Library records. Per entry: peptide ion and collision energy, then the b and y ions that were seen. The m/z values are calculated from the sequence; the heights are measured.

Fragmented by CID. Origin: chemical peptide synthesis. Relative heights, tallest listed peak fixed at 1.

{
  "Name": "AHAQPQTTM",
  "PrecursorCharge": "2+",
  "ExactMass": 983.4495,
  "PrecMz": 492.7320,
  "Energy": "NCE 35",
  "mass_to_charge": [150.058,209.103,251.106,317.159,352.154,408.199,418.206,457.213,577.265,633.310,705.324,734.358,835.406],
  "rel_int": [0.083,0.042,0.375,0.625,0.167,1.000,0.375,0.125,0.958,0.292,0.042,0.375,0.375],
  "assignment": ["y(1)","b(2)","y(2)","b(6)(2+)","y(3)","b(4)","b(8)(2+)","y(8)(2+)","y(5)","b(6)","y(6)","b(7)","b(8)"]
}

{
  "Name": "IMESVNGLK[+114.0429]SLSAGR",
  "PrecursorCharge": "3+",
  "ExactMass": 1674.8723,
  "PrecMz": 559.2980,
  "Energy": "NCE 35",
  "mass_to_charge": [232.140,245.132,303.178,374.174,390.210,416.735,461.206,473.277,501.788,503.294,543.784,587.300,590.326,608.344,643.842,651.860,674.318,687.358,716.381,722.877,731.339,781.901,832.464,844.423],
  "rel_int": [0.010,0.070,0.030,0.030,0.180,0.100,0.010,0.030,0.090,0.060,0.050,0.020,0.110,0.030,0.040,0.080,0.020,0.020,1.000,0.050,0.120,0.200,0.030,0.020],
  "assignment": ["y(2)","b(2)","y(3)","b(3)","y(4)","y(7)(2+)","b(4)","y(8)(2+)","y(9)(2+)","y(5)","b(9)(2+)","b(10)(2+)","y(6)","y(11)(2+)","b(11)(2+)","y(12)(2+)","b(6)","b(12)(2+)","y(13)(2+)","b(13)(2+)","b(7)","y(14)(2+)","y(7)","b(8)"]
}

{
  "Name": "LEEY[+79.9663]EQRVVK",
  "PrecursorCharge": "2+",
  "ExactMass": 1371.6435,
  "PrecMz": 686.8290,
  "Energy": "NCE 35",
  "mass_to_charge": [243.134,246.181,315.208,345.250,372.177,501.351,514.708,564.242,565.766,613.776,615.206,629.409,630.287,744.249,758.452,872.307,1001.482,1028.408,1127.477,1130.524,1226.545,1259.567],
  "rel_int": [0.160,0.120,0.070,0.110,0.130,0.400,0.570,0.320,0.950,0.100,0.130,0.430,0.220,0.070,0.200,0.040,0.260,0.220,0.620,0.330,1.000,0.010],
  "assignment": ["b(2)","y(2)","y(5)(2+)","y(3)","b(3)","y(4)","b(7)(2+)","b(8)(2+)","y(8)(2+)","b(9)(2+)","b(4)","y(5)","y(9)(2+)","b(5)","y(6)","b(6)","y(7)","b(7)","b(8)","y(8)","b(9)","y(9)"]
}

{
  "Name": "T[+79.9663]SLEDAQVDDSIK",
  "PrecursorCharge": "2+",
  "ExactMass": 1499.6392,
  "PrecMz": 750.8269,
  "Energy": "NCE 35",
  "mass_to_charge": [260.197,269.053,347.229,382.137,402.709,462.256,511.180,560.262,577.283,616.804,626.207,660.320,676.351,697.244,804.410,825.303,875.447,924.371,990.474,1039.398,1119.516,1154.425,1232.600,1241.457,1319.633,1354.541],
  "rel_int": [0.060,0.020,0.150,0.120,0.020,0.280,0.080,0.050,1.000,0.150,0.050,0.010,0.760,0.080,0.490,0.120,0.320,0.210,0.480,0.060,0.410,0.040,0.030,0.020,0.020,0.080],
  "assignment": ["y(2)","b(2)","y(3)","b(3)","y(7)(2+)","y(4)","b(4)","y(10)(2+)","y(5)","y(11)(2+)","b(5)","y(12)(2+)","y(6)","b(6)","y(7)","b(7)","y(8)","b(8)","y(9)","b(9)","y(10)","b(10)","y(11)","b(11)","y(12)","b(12)"]
}

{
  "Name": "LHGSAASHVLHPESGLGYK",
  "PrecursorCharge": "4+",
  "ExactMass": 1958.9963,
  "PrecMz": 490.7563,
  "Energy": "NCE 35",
  "mass_to_charge": [251.150,367.198,370.865,381.188,425.719,430.722,446.238,466.241,475.249,498.928,522.607,537.303,550.790,551.618,555.794,570.625,600.325,616.311,624.335,668.841,712.357,747.889,753.378,783.407,825.921,826.923,850.430,860.437,973.521],
  "rel_int": [0.200,0.030,0.020,0.050,1.000,0.070,0.140,0.020,0.060,0.050,0.040,0.030,0.080,0.040,0.390,0.940,0.120,0.090,0.120,0.060,0.040,0.030,0.020,0.020,0.080,0.020,0.060,0.050,0.050],
  "assignment": ["b(2)","y(3)","b(11)(3+)","b(8)(2+)","y(8)(2+)","b(9)(2+)","y(12)(3+)","b(5)","y(13)(3+)","y(14)(3+)","y(15)(3+)","y(5)","y(10)(2+)","y(16)(3+)","b(11)(2+)","y(17)(3+)","y(11)(2+)","y(18)(3+)","y(6)","b(13)(2+)","b(14)(2+)","y(14)(2+)","y(7)","y(15)(2+)","b(17)(2+)","y(16)(2+)","y(8)","b(9)","b(10)"]
}

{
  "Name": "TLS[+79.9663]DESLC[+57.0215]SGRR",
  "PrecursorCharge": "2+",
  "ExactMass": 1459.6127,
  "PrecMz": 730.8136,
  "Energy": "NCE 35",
  "mass_to_charge": [331.220,374.698,382.137,388.242,418.214,475.274,482.735,497.164,540.249,623.748,626.207,635.304,643.758,680.290,713.239,748.388,835.420,964.463,986.354,1246.488,1286.508],
  "rel_int": [0.380,0.010,0.040,0.030,0.240,0.050,0.830,0.030,0.580,0.440,0.050,0.100,0.040,0.020,1.000,0.030,0.100,0.050,0.010,0.050,0.030],
  "assignment": ["y(2)","y(6)(2+)","b(3)","y(3)","y(7)(2+)","y(4)","y(8)(2+)","b(4)","y(9)(2+)","y(10)(2+)","b(5)","y(5)","b(11)(2+)","y(11)(2+)","b(6)","y(6)","y(7)","y(8)","b(8)","y(10)","b(11)"]
}